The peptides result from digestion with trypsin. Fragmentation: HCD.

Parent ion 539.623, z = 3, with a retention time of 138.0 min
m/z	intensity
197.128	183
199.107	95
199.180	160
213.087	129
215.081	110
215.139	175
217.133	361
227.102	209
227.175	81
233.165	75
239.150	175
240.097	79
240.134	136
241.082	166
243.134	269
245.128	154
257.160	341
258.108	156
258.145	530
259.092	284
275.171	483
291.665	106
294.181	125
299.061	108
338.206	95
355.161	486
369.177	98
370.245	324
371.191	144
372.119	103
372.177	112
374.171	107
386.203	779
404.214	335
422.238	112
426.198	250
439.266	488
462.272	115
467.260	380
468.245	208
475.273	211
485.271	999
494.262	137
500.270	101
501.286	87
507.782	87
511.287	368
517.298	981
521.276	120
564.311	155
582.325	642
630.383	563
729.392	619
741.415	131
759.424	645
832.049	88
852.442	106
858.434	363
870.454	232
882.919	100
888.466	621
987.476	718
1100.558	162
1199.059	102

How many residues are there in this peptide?
Length: 13 residues.

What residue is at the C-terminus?
The residue is lysine (K).

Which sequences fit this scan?
#1 KQIDPFEEILEQK: 99%

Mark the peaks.
b4: 485.271
y4: 517.298
y3-H2O: 386.203
b8: 987.476
y6: 759.424
b5: 582.325
y7: 888.466
b6: 729.392
y5: 630.383
y2-NH3: 258.145
y2: 275.171
b4-H2O: 467.260
b7: 858.434
int. PF-CO: 217.133
b2: 257.160
y3: 404.214
b3: 370.245
int. EE: 259.092
int. EI: 243.134
y7-H2O: 870.454
b4-NH3: 468.245
int. EI-CO: 215.139
b2-H2O: 239.150
int. EE-H2O: 241.082
b9: 1100.558
int. IL-CO: 199.180
int. EQ: 258.108
b5-H2O: 564.311
int. PF: 245.128
int. LEQ: 371.191
b2-NH3: 240.134
y6-H2O: 741.415
int. DP: 213.087
int. EEI: 372.177
int. PFE: 374.171
b5^2+: 291.665
y4-NH3: 500.270
int. IL: 227.175
int. EQ-H2O: 240.097

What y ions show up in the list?
y2, y3, y4, y5, y6 and y7.

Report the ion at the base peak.
The peak at m/z 485.271 is assigned to b4, which represents the first 4 residues (KQID), charge 1+.

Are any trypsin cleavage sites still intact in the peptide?
1, located after K1.

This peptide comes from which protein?
Pyruvate, phosphate dikinase (ppd, Q8KBV0), residues 170 to 182.